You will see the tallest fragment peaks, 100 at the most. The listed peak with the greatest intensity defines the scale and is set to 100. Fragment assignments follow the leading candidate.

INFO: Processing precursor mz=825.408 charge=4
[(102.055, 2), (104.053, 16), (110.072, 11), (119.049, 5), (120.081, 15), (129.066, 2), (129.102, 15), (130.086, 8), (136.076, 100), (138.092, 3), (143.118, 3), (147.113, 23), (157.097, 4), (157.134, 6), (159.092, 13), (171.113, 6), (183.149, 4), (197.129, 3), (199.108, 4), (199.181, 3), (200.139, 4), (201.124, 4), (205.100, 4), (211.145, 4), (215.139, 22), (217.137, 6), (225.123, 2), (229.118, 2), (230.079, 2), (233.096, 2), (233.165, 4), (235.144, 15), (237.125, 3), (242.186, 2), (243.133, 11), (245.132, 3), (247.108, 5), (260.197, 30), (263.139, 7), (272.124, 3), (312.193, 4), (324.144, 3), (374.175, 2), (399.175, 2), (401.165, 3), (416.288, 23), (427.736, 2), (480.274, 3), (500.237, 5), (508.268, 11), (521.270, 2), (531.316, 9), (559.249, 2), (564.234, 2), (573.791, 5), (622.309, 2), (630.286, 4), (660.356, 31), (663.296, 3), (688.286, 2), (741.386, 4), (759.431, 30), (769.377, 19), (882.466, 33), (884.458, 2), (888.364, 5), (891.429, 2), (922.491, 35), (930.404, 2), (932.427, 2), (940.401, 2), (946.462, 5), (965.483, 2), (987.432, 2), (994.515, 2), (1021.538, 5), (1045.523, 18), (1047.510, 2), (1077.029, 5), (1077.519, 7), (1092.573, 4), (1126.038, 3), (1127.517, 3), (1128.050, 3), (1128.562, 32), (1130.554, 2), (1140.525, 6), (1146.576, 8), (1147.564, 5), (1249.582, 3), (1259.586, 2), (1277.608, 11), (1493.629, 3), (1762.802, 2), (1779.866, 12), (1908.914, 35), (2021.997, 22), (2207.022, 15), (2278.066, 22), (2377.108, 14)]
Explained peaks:
ion	m/z
imm(E)	102.055
imm(M)	104.053
imm(H)	110.072
imm(F)	120.081
y1-H2O	129.102
y1-NH3	130.086
imm(Y)	136.076
int AV-CO	143.118
y1	147.113
int GV	157.097
a2	157.134
imm(W)	159.092
int AV	171.113
int VE-CO	201.124
int TM-CO	205.100
int LE-CO	215.139
int ML-CO	217.137
int LE-H2O	225.123
int VE	229.118
int TM	233.096
int VY-CO	235.144
y2-H2O	242.186
int LE	243.133
int ML	245.132
y2	260.197
int VY	263.139
int DGV	272.124
int WH	324.144
int MLE	374.175
int HGGF	399.175
int VEDG	401.165
y4	416.288
a4	480.274
b4	508.268
y5	531.316
b10²⁺	573.791
b6	622.309
y6	660.356
a7	741.386
y7	759.431
b7	769.377
b8	882.466
y8	922.491
y17-NH3²⁺	946.462
y9	1021.538
b9	1045.523
y19²⁺	1077.029
b10-H2O	1128.562
b10	1146.576
b11-H2O	1259.586
b11	1277.608
y16	1779.866
y17	1908.914
y18	2021.997
b19	2207.022
b20	2278.066
b21	2377.108
Peptide matches:
1. AIWHGGFIYTMLEEGDRTEAVYVEDGVIK, probability 99%
Molecular formula: C150H224N36O46S | Source protein: Putative amidohydrolase YtcJ (ytcJ, O34355) | Protein's organism: Bacillus subtilis | Neutral mass: 3297.603 Da

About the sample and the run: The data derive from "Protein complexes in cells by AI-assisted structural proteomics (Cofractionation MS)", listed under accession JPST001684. The material is from Bacillus subtilis subsp. subtilis str. 168. Conditions of this sample: strain: 168. Proteolysis: trypsin. MS used: Q Exactive.